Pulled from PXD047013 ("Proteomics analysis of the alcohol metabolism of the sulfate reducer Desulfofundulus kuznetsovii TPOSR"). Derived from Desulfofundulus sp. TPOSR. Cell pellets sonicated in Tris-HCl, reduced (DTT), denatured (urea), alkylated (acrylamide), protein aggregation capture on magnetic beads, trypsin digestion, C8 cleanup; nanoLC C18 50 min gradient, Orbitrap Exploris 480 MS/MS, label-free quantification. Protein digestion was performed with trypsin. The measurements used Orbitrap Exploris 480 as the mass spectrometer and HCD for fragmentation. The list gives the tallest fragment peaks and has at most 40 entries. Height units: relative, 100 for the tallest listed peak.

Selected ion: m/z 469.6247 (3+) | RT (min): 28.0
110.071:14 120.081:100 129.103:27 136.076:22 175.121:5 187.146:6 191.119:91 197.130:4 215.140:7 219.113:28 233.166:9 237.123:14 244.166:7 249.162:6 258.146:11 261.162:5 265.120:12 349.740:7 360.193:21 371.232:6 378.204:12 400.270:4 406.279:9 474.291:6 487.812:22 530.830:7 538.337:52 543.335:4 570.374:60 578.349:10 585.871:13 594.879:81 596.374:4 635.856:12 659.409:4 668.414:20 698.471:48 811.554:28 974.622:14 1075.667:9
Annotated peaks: 244.166 -> y2, 400.270 -> y3, 570.374 -> y5, 698.471 -> y6, 349.740 -> y6²⁺, 811.554 -> y7, 406.279 -> y7²⁺, 974.622 -> y8, 487.812 -> y8²⁺, 1075.667 -> y9, 538.337 -> y9²⁺, 594.879 -> y10²⁺, 668.414 -> y11²⁺, 219.113 -> b2, 129.103 -> y1-H2O, 585.871 -> y10-H2O²⁺, 659.409 -> y11-H2O²⁺, 191.119 -> a2, 187.146 -> int. LT-CO, 197.130 -> int. LT-H2O, 215.140 -> int. LT, 233.166 -> int. FL-CO, 237.123 -> int. TY-CO, 261.162 -> int. FL, 265.120 -> int. TY, 360.193 -> int. LTY-H2O, 378.204 -> int. LTY, 120.081 -> immonium F, 136.076 -> immonium Y
Best match: AFLTYLKGLRPK
Certainty: 99%
Calculated mass: 1405.8446 Da; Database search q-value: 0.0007; Order not shown by the fragments: G8-L9, P11-K12